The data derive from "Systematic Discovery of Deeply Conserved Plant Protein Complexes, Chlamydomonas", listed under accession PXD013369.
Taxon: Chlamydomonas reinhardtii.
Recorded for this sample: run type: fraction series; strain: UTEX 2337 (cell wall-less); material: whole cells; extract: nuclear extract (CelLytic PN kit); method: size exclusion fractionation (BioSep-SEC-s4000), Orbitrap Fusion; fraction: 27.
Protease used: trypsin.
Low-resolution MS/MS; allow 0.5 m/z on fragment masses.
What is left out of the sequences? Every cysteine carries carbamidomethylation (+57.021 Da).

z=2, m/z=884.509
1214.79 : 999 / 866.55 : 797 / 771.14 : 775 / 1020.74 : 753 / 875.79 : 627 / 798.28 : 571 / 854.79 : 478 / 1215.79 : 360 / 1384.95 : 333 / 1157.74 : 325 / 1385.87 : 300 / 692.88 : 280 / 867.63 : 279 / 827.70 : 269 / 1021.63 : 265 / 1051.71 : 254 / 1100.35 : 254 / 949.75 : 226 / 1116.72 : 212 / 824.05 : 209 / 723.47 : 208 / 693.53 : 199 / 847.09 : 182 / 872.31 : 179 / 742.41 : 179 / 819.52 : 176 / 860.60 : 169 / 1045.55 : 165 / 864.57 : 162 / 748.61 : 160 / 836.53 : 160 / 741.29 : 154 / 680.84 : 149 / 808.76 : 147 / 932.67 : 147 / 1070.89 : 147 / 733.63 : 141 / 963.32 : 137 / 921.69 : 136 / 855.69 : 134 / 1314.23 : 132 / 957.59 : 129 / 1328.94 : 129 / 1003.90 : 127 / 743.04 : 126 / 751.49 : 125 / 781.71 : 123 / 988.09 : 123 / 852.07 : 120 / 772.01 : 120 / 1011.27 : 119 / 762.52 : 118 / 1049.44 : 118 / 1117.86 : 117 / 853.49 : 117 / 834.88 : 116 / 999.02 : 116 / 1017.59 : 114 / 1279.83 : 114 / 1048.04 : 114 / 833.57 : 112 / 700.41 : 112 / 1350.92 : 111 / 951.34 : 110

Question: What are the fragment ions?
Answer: 723.47 y7, 748.61 b8, 771.14 y16 2+, 819.52 b9, 827.70 y17 2+, 836.53 y8, 875.79 parent-H2O 2+, 932.67 b10 or y9-NH3, 949.75 y9, 1020.74 y10, 1021.63 y10 isotope, 1116.72 b12, 1117.86 b12 isotope, 1157.74 y11, 1214.79 y12, 1215.79 y12 isotope, 1279.83 b13, 1350.92 b14, 1384.95 y14, 1385.87 y14 isotope

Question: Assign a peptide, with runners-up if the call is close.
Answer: NLGVGIGHALLAYAASLK
Confidence in the match: very strong

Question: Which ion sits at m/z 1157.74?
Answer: m/z 1157.74 is y11: the last 11 residues (HALLAYAASLK), charge 1+.